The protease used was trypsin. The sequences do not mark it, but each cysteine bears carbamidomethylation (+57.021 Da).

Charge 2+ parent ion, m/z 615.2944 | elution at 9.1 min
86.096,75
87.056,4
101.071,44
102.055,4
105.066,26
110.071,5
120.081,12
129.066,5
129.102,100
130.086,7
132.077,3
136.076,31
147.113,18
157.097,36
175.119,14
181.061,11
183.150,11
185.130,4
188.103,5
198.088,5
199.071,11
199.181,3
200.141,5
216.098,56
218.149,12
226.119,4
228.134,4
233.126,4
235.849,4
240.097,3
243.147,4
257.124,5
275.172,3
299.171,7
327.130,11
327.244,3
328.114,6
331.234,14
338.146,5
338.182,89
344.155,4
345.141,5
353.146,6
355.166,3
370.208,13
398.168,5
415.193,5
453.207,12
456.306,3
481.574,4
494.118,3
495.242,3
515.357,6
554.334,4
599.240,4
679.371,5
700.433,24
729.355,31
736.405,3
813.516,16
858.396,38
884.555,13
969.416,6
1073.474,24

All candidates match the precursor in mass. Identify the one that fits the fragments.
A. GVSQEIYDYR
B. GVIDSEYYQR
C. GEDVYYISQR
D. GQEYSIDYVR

Candidate A.

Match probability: 99%
Assigned peaks: 175.119 y1, 338.182 y2, 453.207 y3, 729.355 y5, 858.396 y6, 1073.474 y8, 157.097 b2, 599.240 y4-17, 226.119 b3-18, 129.102 a2, 327.130 internal SQE-18, 345.141 internal SQE, 86.096 L/I immonium, 101.071 Q immonium, 102.055 E immonium, 136.076 Y immonium
Another precursor seems to contribute: TNQALGQALLAK, 2+, precursor 614.36. Ions: 147.113 y1, 216.098 b2, 218.149 y2, 331.234 y3, 344.155 b3, 415.193 b4, 515.357 y5, 700.433 y7, 813.516 y8, 884.555 y9